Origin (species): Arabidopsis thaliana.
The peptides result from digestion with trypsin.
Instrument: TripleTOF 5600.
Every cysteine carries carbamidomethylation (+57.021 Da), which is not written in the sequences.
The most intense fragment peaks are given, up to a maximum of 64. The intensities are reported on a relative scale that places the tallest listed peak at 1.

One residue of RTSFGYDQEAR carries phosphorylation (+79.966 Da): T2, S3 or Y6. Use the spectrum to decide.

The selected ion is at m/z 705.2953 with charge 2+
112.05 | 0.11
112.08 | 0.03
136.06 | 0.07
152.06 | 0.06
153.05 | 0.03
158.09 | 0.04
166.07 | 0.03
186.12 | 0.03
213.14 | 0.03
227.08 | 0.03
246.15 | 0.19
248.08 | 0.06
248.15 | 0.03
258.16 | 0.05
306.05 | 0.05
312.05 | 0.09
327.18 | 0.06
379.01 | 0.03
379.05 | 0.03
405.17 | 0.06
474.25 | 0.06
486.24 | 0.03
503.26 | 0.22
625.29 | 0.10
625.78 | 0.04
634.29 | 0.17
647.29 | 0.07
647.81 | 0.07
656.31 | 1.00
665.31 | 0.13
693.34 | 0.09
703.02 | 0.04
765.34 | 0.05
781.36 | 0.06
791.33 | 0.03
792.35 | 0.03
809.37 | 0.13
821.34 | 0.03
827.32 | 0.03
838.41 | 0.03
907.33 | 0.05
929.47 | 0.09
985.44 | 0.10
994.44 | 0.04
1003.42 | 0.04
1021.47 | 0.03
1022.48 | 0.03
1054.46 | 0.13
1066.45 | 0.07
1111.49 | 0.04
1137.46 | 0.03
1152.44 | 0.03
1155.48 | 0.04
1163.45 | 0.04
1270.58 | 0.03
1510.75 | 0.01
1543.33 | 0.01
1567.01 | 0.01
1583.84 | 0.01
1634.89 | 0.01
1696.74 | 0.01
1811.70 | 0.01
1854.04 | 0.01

Modified at S3: RTS[+79.9663]FGYDQEAR. Evidence: b2 at 258.16 and y9 at 1152.44. Fits S3. Does not fit T2. What is seen for y6 at 781.36 and y8 at 985.44 fits S3 and does not fit Y6.

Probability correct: 0.99
Peak assignments:
y2: 246.15
y4: 503.26
y6: 781.36
y8: 985.44
y9: 1152.44
b2: 258.16
b7: 907.33
y1-NH3: 158.09
y7-NH3: 821.34
y9-H3PO4: 1054.46
b3-H3PO4: 327.18
b4-H3PO4: 474.25
b7-H3PO4: 809.37
b9-H3PO4: 1066.45
parent-H3PO4 2+: 656.31